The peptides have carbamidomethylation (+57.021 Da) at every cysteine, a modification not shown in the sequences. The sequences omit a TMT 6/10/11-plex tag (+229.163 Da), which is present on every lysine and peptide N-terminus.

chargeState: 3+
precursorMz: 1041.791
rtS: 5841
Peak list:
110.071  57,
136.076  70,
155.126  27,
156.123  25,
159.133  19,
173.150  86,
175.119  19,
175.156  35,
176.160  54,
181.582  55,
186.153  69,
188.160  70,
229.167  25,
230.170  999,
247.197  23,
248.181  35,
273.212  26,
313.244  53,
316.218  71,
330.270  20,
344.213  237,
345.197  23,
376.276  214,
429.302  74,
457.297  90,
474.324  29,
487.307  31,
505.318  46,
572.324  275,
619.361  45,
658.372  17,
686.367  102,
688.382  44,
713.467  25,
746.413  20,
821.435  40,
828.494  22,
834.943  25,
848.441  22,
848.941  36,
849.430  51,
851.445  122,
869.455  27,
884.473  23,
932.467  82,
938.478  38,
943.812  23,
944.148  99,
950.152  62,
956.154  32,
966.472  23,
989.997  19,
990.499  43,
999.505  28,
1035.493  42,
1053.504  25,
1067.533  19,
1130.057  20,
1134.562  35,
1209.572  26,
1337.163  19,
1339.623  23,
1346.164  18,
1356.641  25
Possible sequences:
1. NLDNYT[Phospho]YNEKVS[Phospho]DYS[Phospho]NEK (probable)
2. NLDNYT[Phospho]Y[Phospho]NEKVSDYS[Phospho]NEK (outside chance)
The site of the modification is ambiguous.
Modifications: phosphorylation on T6, phosphorylation on S12 and phosphorylation on S15
Calculated monoisotopic mass: 3122.3533 Da
Protein match: Polyadenylate-binding protein-interacting protein 1, putative (PF3D7_1107300, Q8IIS9)
Protein positions: 2049-2066
Protein's organism: Plasmodium falciparum
Residues whose order the peaks leave open: T6-S15
Explained peaks under the best match: 136.076 (imm. Y), 230.170 (tag ion), 316.218 (a1), 344.213 (b1), 376.276 (y1), 429.302 (a2), 457.297 (b2), 487.307 (y2-H2O), 505.318 (y2), 572.324 (b3), 619.361 (y3), 658.372 (a4), 686.367 (b4), 688.382 (y4-H3PO4), 821.435 (a5), 848.441 (b10-H3PO4^2+), 848.941 (b10-H3PO4^2+ isotope), 849.430 (b5), 851.445 (y5-H3PO4), 932.467 (b6-H3PO4), 966.472 (y6-H3PO4), 1209.572 (b8-H3PO4)

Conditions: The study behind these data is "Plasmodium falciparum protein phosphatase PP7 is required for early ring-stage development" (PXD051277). Sample source (organism): Plasmodium falciparum 3D7. Recorded for this sample: strain: 3D7 DiCre PP7-HA:loxP; material: schizonts (saponin-lysed parasite pellet); medium: RPMI 1640 with Albumax II in human erythrocytes; extract: SMOAC phosphopeptide enrichment, basic reversed-phase fractionation; tmt channels: vehicle (DMSO) vs rapamycin-induced PP7 disruption, 5 each; fraction: fraction 4. enzyme=trypsin. Precursors were fragmented using HCD; instrument: Orbitrap Eclipse.